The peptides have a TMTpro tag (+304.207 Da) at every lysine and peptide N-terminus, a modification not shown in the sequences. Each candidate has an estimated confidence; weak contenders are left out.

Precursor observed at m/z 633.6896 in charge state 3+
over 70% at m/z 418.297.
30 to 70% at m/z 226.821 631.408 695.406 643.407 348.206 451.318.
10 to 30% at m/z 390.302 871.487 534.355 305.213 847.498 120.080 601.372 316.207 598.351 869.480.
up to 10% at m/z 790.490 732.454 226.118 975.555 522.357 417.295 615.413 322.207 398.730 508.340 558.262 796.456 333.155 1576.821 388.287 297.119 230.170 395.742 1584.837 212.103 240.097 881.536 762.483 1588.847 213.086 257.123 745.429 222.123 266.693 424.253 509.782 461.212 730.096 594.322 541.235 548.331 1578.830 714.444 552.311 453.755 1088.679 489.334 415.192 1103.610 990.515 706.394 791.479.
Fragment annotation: 451.318 (y1), 598.351 (y2), 695.406 (y3), 348.206 (y3 2+), 796.456 (y4), 398.730 (y4 2+), 418.297 (b1), 643.407 (b3), 847.498 (b5), 975.555 (b6), 1103.610 (b7), 534.355 (y2-CH4SO), 631.408 (y3-CH4SO), 316.207 (y3-CH4SO 2+), 732.454 (y4-CH4SO), 453.755 (y5-H2O 2+), 390.302 (a1), 615.413 (a3), 226.118 (PQ internal), 257.123 (QQ internal), 333.155 (QFG internal), 415.192 (GQQT internal), 461.212 (QFGQ internal), 558.262 (PQFGQ internal), 120.080 (immonium F), 305.213 (whole tag)
Top candidate: IPQFGQQTPM(ox)K
Estimated probability: 0.90
Mods: oxidation on M10
Chemical formula: C73[13C]14H141N17[15N]4O23S
Precursor mass error: -5.9 ppm
Matched intensity: 68%
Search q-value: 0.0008
Precursor neutral mass: 1898.047 Da
Order not fixed by the main ion series: P2-Q3, F4-G5

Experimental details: Digestion was done with trypsin. Data acquired on Orbitrap Fusion Lumos.